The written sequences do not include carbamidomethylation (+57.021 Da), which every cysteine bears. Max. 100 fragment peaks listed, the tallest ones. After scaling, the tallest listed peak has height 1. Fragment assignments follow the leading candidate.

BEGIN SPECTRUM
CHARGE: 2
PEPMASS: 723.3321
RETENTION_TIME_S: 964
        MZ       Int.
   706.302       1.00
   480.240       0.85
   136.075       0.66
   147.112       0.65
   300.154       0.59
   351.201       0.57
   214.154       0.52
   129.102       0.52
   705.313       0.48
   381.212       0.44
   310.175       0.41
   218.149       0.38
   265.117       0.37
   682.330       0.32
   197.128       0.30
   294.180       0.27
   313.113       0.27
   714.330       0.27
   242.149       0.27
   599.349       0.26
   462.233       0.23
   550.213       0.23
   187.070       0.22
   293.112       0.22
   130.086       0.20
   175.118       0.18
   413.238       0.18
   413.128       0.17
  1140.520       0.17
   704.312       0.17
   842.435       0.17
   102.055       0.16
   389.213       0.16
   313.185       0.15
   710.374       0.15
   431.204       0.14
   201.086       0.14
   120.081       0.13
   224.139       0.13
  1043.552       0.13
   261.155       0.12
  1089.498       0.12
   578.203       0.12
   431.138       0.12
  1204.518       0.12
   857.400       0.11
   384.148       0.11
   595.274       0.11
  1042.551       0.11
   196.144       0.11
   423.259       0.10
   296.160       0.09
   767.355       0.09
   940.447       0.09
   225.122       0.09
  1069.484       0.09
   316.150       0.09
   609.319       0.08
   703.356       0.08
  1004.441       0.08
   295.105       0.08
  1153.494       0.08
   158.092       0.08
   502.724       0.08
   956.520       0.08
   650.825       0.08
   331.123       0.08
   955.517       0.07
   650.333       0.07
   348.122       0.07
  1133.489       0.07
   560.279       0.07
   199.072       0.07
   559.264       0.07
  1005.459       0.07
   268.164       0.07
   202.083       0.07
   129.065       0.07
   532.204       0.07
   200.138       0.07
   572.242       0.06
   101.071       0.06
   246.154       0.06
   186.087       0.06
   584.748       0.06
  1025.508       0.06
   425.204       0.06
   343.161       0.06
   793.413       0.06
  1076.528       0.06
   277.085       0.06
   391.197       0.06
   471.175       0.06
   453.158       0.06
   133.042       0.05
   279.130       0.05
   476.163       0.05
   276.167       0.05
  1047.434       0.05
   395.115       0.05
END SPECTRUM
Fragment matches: y1 +K 147.11, y2 +A 218.15, y3 +Y 381.21, y5 +EV 609.32, y6 +T 710.37, y7 +M[Oxidation] 857.40, y8 +M[Oxidation] 1004.44, y8 2+ 502.72, y9 +E 1133.49, y10 +A 1204.52, b2 +QL 242.15, b3 +A 313.19, y1-H2O 129.10, y1-NH3 130.09, y2-H2O 200.14, y8-CH4SO 940.45, y9-CH4SO 1069.48, y10-CH4SO 1140.52, b2-H2O 224.14, b2-NH3 225.12, b3-NH3 296.16, b4-NH3 425.20, b5-NH3 572.24, b9-H2O 1047.43, a1 101.07, a2 214.15, p-H2O 2+ 714.33, AEM[Oxidation] internal 348.12, imm E 102.06, imm Y 136.08
Suggested sequence: QLAEM[Oxidation]M[Oxidation]TEVYAK (good)
Modified residues: oxidation on M5 and oxidation on M6; Elemental formula: C61H100N14O22S2; Monoisotopic mass: 1444.6578 Da; Intensity explained: 34%; Cleavages seen: 9 of 11

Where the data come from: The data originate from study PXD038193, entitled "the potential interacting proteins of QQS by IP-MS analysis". The sample analysed here came from Arabidopsis thaliana. Sample details: material: anthers; time: flower stage 12-15; genotype: wild type; extract: anti-FLAG immunoprecipitation. Enzyme used for proteolysis: trypsin. Instrument and fragmentation method: LTQ, HCD.